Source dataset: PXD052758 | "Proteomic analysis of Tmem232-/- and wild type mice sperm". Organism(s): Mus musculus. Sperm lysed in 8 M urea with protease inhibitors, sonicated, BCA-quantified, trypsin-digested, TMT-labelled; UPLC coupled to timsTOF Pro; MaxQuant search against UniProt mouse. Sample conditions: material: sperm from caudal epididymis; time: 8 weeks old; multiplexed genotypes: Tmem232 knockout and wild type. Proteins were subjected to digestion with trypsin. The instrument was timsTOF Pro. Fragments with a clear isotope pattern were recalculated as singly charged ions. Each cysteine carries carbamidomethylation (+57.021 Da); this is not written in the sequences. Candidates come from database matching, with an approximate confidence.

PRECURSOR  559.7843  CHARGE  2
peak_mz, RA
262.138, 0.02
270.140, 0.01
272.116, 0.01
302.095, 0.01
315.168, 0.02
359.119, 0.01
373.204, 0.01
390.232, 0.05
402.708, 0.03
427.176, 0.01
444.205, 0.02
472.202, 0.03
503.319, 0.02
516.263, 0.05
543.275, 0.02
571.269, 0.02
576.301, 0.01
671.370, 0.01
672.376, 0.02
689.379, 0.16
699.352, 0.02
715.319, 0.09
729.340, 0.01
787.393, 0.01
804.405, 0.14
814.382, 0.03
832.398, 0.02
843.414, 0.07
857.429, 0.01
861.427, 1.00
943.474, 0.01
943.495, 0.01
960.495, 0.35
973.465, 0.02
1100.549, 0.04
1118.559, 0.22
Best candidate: SAVGDEGLKDK, probability 99%
Modifications: none
Molecular formula: C46H79N13O19
Theoretical neutral mass: 1117.5615 Da
Mass error: -6.7 ppm
Neutral mass: 1117.554 Da
Residues whose order the peaks leave open: E6-G7, D10-K11
Interpreted peaks: y2 = 262.138, int(GDE) = 302.095, b4 = 315.168, int(GDEG) = 359.119, y3-NH3 = 373.204, y3 = 390.232, y7++ = 402.708, y4 = 503.319, y10++ = 516.263, y6-H2O = 671.370, y6 = 689.379, b8 = 729.340, y7 = 804.405, y8-H2O = 843.414, b9 = 857.429, y8 = 861.427, y9-NH3 = 943.474, y9 = 960.495, prec = 1118.559